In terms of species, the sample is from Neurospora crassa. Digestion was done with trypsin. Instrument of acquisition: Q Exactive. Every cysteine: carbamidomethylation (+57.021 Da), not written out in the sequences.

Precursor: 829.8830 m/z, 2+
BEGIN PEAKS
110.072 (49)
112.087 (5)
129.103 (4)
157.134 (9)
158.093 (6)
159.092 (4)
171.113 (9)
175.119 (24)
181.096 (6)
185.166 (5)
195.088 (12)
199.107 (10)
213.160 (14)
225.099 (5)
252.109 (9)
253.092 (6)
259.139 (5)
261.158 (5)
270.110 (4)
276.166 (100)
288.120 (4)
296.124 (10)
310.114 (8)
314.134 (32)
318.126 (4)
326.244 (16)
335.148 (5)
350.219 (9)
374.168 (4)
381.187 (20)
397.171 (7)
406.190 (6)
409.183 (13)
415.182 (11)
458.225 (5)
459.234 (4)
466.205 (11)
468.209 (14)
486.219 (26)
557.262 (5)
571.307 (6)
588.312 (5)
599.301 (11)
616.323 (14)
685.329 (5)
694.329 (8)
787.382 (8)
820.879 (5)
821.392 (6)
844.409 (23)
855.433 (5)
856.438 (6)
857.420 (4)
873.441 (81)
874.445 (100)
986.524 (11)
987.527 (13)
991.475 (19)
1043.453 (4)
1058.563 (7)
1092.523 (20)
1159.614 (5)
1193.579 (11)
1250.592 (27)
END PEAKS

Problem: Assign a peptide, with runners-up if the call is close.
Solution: VGDHGTTFGGNPLACR
Chance of being right: 0.90

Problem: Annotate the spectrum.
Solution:
y1 175.119
y2 335.148
y3 406.190
y5 616.323
y7 787.382
y8 844.409
y9 991.475
y10 1092.523
y11 1193.579
y12 1250.592
y13^2 694.329
b4 409.183
b5 466.205
b11 1043.453
y1-NH3 158.093
y2-NH3 318.126
y5-NH3 599.301
y13-H2O^2 685.329
a2 129.103
a4 381.187
precursor-H2O^2 820.879
internal GDH 310.114
imm(H) 110.072
imm(R-NH3) 112.087

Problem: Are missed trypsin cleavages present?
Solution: Missed cleavages: none.

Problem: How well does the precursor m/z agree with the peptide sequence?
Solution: -7.0 ppm, based on a calculated m/z of 829.8888.

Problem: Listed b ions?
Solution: b4, b5 and b11.

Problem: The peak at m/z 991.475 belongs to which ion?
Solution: The ion observed at m/z 991.475 is y9. It represents the last 9 residues (FGGNPLACR), charge 1+.